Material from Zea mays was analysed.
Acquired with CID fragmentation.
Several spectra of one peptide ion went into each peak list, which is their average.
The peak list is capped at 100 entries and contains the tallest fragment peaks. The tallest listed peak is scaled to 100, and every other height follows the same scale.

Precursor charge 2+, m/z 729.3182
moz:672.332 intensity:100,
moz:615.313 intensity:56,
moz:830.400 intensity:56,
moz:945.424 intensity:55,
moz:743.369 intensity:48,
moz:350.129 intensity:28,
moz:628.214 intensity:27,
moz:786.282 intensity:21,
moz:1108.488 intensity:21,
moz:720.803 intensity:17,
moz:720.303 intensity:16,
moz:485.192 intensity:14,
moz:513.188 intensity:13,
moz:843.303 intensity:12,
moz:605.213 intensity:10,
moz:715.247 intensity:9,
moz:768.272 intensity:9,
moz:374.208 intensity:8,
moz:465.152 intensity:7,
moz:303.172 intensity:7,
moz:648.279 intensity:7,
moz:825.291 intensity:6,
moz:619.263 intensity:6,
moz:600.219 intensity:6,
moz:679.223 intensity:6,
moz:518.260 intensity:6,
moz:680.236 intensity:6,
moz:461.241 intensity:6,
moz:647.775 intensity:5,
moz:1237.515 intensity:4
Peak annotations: y(8) at 672.332 | y(7) at 615.313 | y(10) at 830.400 | y(11) at 945.424 | y(9) at 743.369 | b(3) at 350.129 | b(5) at 628.214 | b(7) at 786.282 | y(12) at 1108.488 | p-NH3++ at 720.803 | p-H2O++ at 720.303 | a(4) at 485.192 | b(4) at 513.188 | b(8) at 843.303 | b(6) at 715.247 | b(7)-H2O at 768.272 | y(4) at 374.208 | internal GEYD at 465.152 | y(3) at 303.172 | y(14)++ iso1 at 648.279 | b(8)-H2O at 825.291 | y(13)++ at 619.263 | a(5) at 600.219 | y(6) at 518.260 | y(5) at 461.241 | y(14)++ at 647.775 | y(13) at 1237.515
ID: YGEYDSAGPGSAAGR
Assignment confidence: near certain, 99%
Also possible: nothing close
PTMs: none
Formula: C61H88N18O24
Monoisotopic mass: 1456.6219 Da
Explained intensity: 96%
Cleavages seen: 12 of 14